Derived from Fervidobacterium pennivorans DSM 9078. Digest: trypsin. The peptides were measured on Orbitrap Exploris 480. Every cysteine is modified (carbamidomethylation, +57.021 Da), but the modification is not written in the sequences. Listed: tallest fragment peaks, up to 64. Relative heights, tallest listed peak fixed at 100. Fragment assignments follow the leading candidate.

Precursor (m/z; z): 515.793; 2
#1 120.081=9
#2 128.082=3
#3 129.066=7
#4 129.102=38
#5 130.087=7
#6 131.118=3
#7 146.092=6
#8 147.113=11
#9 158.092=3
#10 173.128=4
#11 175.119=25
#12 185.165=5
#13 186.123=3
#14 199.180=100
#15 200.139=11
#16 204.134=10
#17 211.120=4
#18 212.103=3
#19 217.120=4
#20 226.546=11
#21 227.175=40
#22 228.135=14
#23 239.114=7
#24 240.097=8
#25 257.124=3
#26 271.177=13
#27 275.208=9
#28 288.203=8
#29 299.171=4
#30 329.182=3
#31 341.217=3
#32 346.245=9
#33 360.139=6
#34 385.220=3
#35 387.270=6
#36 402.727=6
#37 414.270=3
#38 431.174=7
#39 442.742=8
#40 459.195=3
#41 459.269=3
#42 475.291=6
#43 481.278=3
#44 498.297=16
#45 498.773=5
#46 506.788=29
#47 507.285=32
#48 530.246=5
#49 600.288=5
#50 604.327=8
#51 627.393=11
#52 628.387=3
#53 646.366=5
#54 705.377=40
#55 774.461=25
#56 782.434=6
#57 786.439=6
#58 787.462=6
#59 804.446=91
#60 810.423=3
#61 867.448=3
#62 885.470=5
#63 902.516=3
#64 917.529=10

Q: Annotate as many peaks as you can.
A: 147.113 = y1 +K, 204.134 = y2 +G, 414.270 = y4 +PI, 627.393 = y6 +GR, 774.461 = y7 +F, 902.516 = y8 +Q, 257.124 = b2 +QQ, 442.742 = b8^2, 129.102 = y1-18, 130.087 = y1-17, 186.123 = y2-18, 239.114 = b2-18, 240.097 = b2-17, 600.288 = b5-17, 810.423 = b7-17, 867.448 = b8-17, 506.788 = parent-18^2, 120.081 = Imm-F, 507.285 = parent-18^2 13C

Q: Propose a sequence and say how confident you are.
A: QQFGRPIGK
Confidence: 99%
Apparently also in the isolation window: LIVTEEAKK, charge 2, m/z 515.81; its peaks: 227.175 = b2, 275.208 = y2, 346.245 = y3, 475.291 = y4, 604.327 = y5, 705.377 = y6, 804.446 = y7, 917.529 = y8